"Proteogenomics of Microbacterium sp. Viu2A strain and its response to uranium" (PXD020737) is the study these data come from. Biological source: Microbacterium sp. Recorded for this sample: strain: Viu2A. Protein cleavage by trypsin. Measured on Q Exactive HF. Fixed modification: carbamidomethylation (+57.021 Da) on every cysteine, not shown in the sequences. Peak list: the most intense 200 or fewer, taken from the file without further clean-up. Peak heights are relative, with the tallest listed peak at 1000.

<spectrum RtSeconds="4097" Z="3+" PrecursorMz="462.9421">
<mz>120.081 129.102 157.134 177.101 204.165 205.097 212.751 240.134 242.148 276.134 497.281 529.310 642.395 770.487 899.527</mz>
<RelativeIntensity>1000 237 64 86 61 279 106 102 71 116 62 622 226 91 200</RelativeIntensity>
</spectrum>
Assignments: 529.310 -> y5 | 642.395 -> y6 +L | 770.487 -> y7 +K | 899.527 -> y8 +E | 205.097 -> b2 +FG | 276.134 -> b3 +A | 177.101 -> a2 | 242.148 -> internal-GAI | 120.081 -> imm F
Leading candidate: FGAIVEKLPSGIR (prob. 99%)
Chemical formula: C64H107N17O17
Calculated mass: 1385.8031 Da
Precursor error: +1.0 ppm
Matched intensity: 81%
Bond coverage: 6 of 12
Protein: UDP-N-acetylglucosamine 1-carboxyvinyltransferase (murA, A0ACD4B1I0)
Precursor neutral mass: 1385.804 Da